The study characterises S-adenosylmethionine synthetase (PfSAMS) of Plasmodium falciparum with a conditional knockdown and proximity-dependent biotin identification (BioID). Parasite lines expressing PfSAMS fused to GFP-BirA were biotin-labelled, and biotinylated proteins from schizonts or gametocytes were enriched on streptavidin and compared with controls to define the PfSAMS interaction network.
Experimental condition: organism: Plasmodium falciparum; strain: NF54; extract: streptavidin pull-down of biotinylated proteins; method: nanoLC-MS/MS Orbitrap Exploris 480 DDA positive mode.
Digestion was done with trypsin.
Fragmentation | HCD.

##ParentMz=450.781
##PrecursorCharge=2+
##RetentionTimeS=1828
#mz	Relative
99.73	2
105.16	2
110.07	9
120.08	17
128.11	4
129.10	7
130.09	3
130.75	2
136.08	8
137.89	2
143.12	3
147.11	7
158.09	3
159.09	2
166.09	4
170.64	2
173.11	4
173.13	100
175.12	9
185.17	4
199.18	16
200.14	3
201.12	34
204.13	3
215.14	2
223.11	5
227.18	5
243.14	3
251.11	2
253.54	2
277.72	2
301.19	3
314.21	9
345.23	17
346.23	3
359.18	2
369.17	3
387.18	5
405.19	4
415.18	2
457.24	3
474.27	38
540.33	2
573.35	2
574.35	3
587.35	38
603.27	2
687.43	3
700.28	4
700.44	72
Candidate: SILIEGLR (0.99)
Modified residues: none
Formula: C40H73N11O12
Stretches of unproven order: S1-I2, G6-L7
Annotated peaks:
m/z 158.09: y1-NH3
m/z 173.13: a2
m/z 175.12: y1
m/z 199.18: int. IL-CO
m/z 201.12: b2
m/z 215.14: int. IE-CO
m/z 227.18: int. IL
m/z 243.14: int. IE
m/z 314.21: b3
m/z 345.23: y3
m/z 457.24: y4-NH3
m/z 474.27: y4
m/z 587.35: y5
m/z 700.44: y6